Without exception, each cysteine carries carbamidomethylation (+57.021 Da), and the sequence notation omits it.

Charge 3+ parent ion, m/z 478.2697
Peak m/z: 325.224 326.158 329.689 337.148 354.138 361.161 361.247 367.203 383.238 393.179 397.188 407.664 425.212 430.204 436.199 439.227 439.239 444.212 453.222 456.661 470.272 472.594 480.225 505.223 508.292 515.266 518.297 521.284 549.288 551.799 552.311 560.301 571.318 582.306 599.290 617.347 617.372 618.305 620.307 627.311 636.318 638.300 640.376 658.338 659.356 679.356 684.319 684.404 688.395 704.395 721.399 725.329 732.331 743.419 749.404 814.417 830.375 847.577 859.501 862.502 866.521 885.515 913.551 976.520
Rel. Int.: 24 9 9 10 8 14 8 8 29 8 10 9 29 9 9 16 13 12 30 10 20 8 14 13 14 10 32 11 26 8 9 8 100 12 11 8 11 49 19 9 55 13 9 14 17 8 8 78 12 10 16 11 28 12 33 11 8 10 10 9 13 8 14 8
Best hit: KFCLSILTSHVK (0.99)
Modified residues: only the fixed ones | Elemental formula: C65H109N17O17S | Theoretical neutral mass: 1431.7908 Da | Precursor mass error: -2.5 ppm | Cleavages seen: 7 of 11 | Organism: Mus musculus | Measured neutral mass: 1431.787 Da | Residues the ladder does not order: K1-C3, H10-K12
Peak assignments: 383.238 y3, 425.212 internal TSHV, 436.199 b3, 439.227 internal LTSH, 470.272 y4, 472.594 parent-NH3+++, 549.288 b4, 571.318 y5, 618.305 b5-H2O, 636.318 b5, 684.404 y6, 749.404 b6, 862.502 b7, 866.521 y8-H2O

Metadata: The sample is from Mus musculus. Recorded for this sample: material: bone marrow myeloma cells; treatment: immunoprecipitation with anti-YBX1 antibody; extract: YBX1 immunoprecipitate, in-gel trypsin digest. enzyme=trypsin. Note that the data were acquired on Q Exactive HF with CID fragmentation.